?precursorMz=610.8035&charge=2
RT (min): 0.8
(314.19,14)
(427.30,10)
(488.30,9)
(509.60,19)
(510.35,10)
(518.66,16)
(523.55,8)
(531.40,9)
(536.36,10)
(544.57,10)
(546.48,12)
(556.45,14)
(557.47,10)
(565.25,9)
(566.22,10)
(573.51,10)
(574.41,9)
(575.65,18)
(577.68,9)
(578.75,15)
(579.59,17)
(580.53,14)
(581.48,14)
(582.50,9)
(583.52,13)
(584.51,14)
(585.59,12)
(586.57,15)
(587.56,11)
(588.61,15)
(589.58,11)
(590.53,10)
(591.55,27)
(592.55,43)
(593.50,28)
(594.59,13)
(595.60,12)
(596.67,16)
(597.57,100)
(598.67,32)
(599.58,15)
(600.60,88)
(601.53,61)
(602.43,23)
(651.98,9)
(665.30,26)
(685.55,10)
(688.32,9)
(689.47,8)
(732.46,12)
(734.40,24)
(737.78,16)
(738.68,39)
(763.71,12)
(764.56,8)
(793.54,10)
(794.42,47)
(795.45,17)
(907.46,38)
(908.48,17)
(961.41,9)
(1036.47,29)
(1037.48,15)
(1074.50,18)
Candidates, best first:
#1 ALEIEEM[+15.9949]Q[+0.9840]LK: 99%
PTMs: oxidation on M7 and deamidation on Q8 | Elemental formula: C52H89N11O20S | Share of listed intensity explained: 21% | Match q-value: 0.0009
Assigned peaks: b3 = 314.19; b4 = 427.30; y4 = 536.36; y5 = 665.30; y6 = 794.42; y6 M+1 = 795.45; y7 = 907.46; y7 M+1 = 908.48; b8 = 961.41; y8 = 1036.47; y8 M+1 = 1037.48; b9 = 1074.50

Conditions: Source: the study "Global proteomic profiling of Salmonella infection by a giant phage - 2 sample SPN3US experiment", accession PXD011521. Cells pelleted and boiled in SDS buffer; SDS-PAGE with six gel slices per lane; TCEP reduction, iodoacetamide alkylation, trypsin digestion; label-free HPLC-ESI-MS/MS on an LTQ Orbitrap Velos Pro. Proteins were digested with trypsin. The instrument was LTQ Orbitrap Velos. MS2 resolution: low (0.5 m/z tolerance).